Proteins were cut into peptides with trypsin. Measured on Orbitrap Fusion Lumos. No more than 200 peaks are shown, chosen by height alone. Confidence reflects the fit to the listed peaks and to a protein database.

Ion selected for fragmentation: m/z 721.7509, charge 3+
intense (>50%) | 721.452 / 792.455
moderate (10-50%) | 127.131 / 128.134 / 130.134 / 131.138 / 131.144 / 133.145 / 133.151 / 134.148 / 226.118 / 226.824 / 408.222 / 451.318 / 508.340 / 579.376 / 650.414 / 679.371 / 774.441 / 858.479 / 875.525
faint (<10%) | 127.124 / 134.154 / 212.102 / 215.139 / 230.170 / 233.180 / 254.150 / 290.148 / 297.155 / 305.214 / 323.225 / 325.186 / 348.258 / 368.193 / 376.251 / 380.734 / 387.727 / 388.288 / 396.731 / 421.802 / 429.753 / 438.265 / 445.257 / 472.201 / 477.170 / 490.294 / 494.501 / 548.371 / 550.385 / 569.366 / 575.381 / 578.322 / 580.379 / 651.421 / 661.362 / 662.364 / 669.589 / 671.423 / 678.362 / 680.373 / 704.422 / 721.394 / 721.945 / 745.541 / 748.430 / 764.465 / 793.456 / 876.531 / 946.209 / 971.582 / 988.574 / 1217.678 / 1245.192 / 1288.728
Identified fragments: {"451.32": "y1 +K(tmtpro)", "508.34": "y2 +G", "579.38": "y3 +A", "650.41": "y4 +A", "875.53": "y6 +PQ", "438.27": "y6++", "376.25": "b1 +(tmtpro)-A", "578.32": "b2 +W(ox)", "679.37": "b3 +T", "792.46": "b4 +I", "988.57": "b6 +PV", "1217.68": "b9 +GAT", "1288.73": "b10 +A", "429.75": "y6-NH3++", "661.36": "b3-H2O", "774.44": "b4-H2O", "348.26": "a1", "215.14": "TI internal", "226.12": "PQ internal", "254.15": "PVG internal", "297.16": "APQ internal", "325.19": "PVGA internal", "368.19": "APQA internal", "305.21": "cleaved tag", "127.12": "tag reporter", "127.13": "tag reporter", "128.13": "tag reporter", "130.13": "tag reporter", "131.14": "tag reporter", "131.14": "tag reporter", "133.15": "tag reporter", "133.15": "tag reporter", "134.15": "tag reporter", "134.15": "tag reporter", "580.38": "y3 M+1", "651.42": "y4 M+1", "662.36": "b3-H2O M+1", "680.37": "b3 M+1", "793.46": "b4 M+1", "876.53": "y6 M+1"}
Possible sequences:
1. (tmtpro)-AW(ox)TIPVGATAPQAAGK(tmtpro) (probable, 90%)
Mods: a TMTpro tag on the N-terminus, oxidation on W2 and a TMTpro tag on K16
Elemental formula: C86[13C]14H161N21[15N]4O27
Theoretical neutral mass: 2162.2345 Da
Precursor error: -1.7 ppm
Matched intensity: 64%
Bonds covered: 11 of 15
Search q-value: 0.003
Order not shown by the fragments: P5-V6, G7-T9, P11-Q12